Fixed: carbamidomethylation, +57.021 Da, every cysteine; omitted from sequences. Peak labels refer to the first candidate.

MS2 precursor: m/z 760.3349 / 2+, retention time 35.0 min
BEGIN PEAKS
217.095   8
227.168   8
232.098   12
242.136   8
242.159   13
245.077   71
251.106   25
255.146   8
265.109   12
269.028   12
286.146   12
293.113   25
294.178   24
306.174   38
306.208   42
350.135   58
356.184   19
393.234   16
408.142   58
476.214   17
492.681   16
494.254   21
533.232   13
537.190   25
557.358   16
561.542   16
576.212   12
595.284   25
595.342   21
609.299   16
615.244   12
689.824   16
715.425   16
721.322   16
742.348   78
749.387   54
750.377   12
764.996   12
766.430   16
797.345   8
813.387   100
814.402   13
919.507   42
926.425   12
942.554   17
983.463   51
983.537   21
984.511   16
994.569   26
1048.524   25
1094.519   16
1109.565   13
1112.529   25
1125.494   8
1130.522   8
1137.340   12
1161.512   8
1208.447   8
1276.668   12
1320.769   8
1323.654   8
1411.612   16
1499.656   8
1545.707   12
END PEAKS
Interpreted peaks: 245.08 = b2 | 294.18 = y2 | 350.14 = int(YEG) | 408.14 = b3 | 494.25 = y4 | 537.19 = b4 | 576.21 = b5-H2O | 742.35 = y6 | 749.39 = y7-CH4SO | 813.39 = y7 | 814.40 = y7 13C | 983.46 = y9 | 1048.52 = y10-CH4SO | 1094.52 = y10-H2O | 1112.53 = y10 | 1208.45 = b11-H2O
Best match: EDYEGIAM(ox)TAEFK
Confidence: very strong, 99%
Modified residues: oxidation on M8; Theoretical neutral mass: 1518.6548 Da; Precursor mass error: +0.3 ppm; Matched intensity: 46%; Bonds covered: 7 of 12; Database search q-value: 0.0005; Protein's organism: Corchorus olitorius; Measured neutral mass: 1518.655 Da; Stretches of unproven order: E1-D2, G5-I6, M8-T9, A10-E11, F12-K13

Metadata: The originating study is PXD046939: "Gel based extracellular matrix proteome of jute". Sample: Corchorus olitorius. The study builds a reference extracellular matrix (cell wall) proteome of jute seedlings, the stem-rot-susceptible cultivar O-4. The ECM fraction was purified by mechanical disruption and CaCl2 extraction, checked for purity against crude extract and supernatants on 1-D gels, and gel bands of the enriched fraction were identified by LC-MS/MS in three biological replicates. Sample details: strain: O-4; material: seedling. The sample was digested using trypsin. The instrument was TripleTOF 6600.